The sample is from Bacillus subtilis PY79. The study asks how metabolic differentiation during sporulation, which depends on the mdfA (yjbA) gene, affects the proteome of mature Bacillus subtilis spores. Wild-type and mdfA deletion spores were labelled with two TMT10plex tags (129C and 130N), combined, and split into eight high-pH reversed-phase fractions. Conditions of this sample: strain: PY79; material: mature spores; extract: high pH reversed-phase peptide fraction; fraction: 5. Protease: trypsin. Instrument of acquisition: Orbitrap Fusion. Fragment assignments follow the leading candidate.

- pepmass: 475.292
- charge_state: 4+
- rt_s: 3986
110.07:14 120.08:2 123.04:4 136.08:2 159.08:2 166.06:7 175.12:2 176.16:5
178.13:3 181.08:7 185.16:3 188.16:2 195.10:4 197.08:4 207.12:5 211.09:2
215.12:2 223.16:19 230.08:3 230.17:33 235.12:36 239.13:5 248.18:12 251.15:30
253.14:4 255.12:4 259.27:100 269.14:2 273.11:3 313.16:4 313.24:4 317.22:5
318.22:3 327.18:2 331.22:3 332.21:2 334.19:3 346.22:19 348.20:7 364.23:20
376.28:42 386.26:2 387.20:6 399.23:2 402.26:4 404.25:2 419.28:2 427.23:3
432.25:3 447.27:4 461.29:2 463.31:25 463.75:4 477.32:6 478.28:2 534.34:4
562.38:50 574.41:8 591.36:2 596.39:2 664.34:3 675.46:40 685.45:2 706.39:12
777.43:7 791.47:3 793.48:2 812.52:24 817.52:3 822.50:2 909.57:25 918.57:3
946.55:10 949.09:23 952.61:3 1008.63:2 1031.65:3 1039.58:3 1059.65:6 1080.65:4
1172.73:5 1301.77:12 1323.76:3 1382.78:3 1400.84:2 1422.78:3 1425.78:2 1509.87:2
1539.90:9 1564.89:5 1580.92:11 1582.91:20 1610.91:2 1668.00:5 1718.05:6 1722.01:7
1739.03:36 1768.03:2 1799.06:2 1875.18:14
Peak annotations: y1 at 376.28, y2 at 463.31, y3 at 562.38, y4 at 675.46, y5 at 812.52, y6 at 909.57, y7 at 1008.63, b2 at 251.15, b3 at 364.23, b4 at 477.32, b5 at 534.34, b6 at 591.36, b7 at 706.39, b8 at 777.43, b3-H2O at 346.22, a2 at 223.16, internal GGD at 230.08, internal VPH at 334.19, internal PHI at 348.20, internal LVPH at 447.27, immonium H at 110.07, whole tag at 230.17
Candidates, best first: {"HLIIGGDALVPHIVSK(+229.16)": "99%"}
PTMs: a TMT 6/10/11-plex tag on K16 | Elemental formula: C85[13C]4H149N22[15N]O22 | Calculated mass: 1897.1352 Da | Bonds covered: 14 of 15 | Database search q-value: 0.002 | Protein match: Surfactin synthase subunit 2 (srfAB, Q04747) | Position in protein: 723-738 | Species: Bacillus subtilis | Measured neutral mass: 1897.139 Da | Stretches of unproven order: H1-L2